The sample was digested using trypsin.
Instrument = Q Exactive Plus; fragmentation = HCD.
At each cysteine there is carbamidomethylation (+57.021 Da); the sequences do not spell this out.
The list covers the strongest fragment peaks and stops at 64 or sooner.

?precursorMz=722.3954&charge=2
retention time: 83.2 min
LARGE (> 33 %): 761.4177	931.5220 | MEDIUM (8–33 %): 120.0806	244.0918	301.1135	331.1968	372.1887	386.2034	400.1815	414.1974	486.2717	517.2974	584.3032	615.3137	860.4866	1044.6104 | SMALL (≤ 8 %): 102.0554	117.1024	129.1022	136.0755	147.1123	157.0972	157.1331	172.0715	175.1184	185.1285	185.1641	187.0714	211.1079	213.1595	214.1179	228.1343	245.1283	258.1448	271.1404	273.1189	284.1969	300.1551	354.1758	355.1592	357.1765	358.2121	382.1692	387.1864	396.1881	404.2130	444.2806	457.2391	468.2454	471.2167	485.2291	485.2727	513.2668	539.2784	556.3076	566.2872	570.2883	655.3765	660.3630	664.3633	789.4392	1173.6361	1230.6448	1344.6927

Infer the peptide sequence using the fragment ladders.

For precursor m/z 722.3954 and charge 2+: neutral mass 1442.776 Da.

From a start of water plus a proton (19.018), the y ions read from the C-terminal end:
y1 147.1123: +128.0945 = K
y3 404.2130: +257.1007 = possibly A + W, or C(+57.02) + P, or E + Q (order not shown)
y4 517.2974: +113.0844 = L/I
y5 664.3633: +147.0659 = F
y6 761.4177: +97.0544 = P
y7 860.4866: +99.0689 = V
y8 931.5220: +71.0354 = A
y9 1044.6104: +113.0884 = L/I
From the last y ion up to MH+: 399.17 = an open gap

b-ion series, N-terminus onward, starting at 1.007 (a proton):
b? 157.0972: +156.0899 = possibly R, or G + V (order not shown)
b? 214.1179: +57.0207 = G
b? 271.1404: +57.0225 = G
b? 400.1815: +129.0411 = E
b? 513.2668: +113.0853 = L/I
b? 584.3032: +71.0364 = A

These singly charged ions give only part of the sequence: <156.0899>GGELAVPFL<257.1007>K. L = Leu or Ile.

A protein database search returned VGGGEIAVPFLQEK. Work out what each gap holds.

156.0899 Da is VG, whose residues add up to 156.090.
257.1007 Da is QE, whose residues add up to 257.101.
Its calculated mass is 1442.777 Da, and the precursor gives 1442.776.

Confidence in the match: high
Fragment ions: y_1 = 147.11, y_3 = 404.21, y_4 = 517.30, y_5 = 664.36, y_6 = 761.42, y_7 = 860.49, y_8 = 931.52, y_9 = 1044.61, b_2 = 157.10, b_3 = 214.12, b_4 = 271.14, b_5 = 400.18, b_6 = 513.27, b_7 = 584.30, y_2-H2O = 258.14, y_3-H2O = 386.20, y_3-NH3 = 387.19, b_5-H2O = 382.17, b_7-H2O = 566.29, a_2 = 129.10, a_5 = 372.19, a_6 = 485.27, a_7 = 556.31, internal IA-CO = 157.13, internal GGG = 172.07, internal IA = 185.13, internal GE = 187.07, internal GGE = 244.09, internal PF = 245.13, internal IAV = 284.20, internal GEI = 300.16, internal GGGE = 301.11, internal GGEI = 357.18, internal PFL = 358.21, internal PFLQ = 486.27, internal PFLQE = 615.31, Imm-E = 102.06, Imm-F = 120.08